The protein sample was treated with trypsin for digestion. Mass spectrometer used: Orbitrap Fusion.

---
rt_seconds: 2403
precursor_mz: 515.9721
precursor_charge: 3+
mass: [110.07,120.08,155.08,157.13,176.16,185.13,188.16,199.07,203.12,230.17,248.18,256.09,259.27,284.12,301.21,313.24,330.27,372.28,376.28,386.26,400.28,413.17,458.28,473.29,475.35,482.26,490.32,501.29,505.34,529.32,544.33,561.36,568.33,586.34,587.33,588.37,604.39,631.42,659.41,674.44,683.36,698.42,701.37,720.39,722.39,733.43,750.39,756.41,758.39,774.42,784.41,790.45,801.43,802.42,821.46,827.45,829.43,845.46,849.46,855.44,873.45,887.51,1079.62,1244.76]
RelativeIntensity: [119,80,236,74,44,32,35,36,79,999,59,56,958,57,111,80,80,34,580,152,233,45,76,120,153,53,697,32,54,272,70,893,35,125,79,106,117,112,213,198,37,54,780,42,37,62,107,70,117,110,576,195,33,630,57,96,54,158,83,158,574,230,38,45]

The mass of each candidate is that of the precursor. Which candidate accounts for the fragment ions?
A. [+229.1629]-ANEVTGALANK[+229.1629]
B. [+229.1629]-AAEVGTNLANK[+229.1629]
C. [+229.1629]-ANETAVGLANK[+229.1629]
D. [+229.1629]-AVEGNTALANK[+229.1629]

The answer is D. Matching the b and y ions to the spectrum gives 6 for A, 6 for B, 5 for C and 9 for D.

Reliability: 0.99
Ions assigned: 230.17 cleaved tag | 301.21 b1 | 372.28 a2 | 376.28 y1 | 400.28 b2 | 473.29 y2-NH3 | 490.32 y2 | 529.32 b3 | 544.33 y3-NH3 | 561.36 y3 | 568.33 b4-H2O | 586.34 b4 | 674.44 y4 | 683.36 b5-NH3 | 784.41 b6-NH3 | 801.43 b6 | 855.44 b7-NH3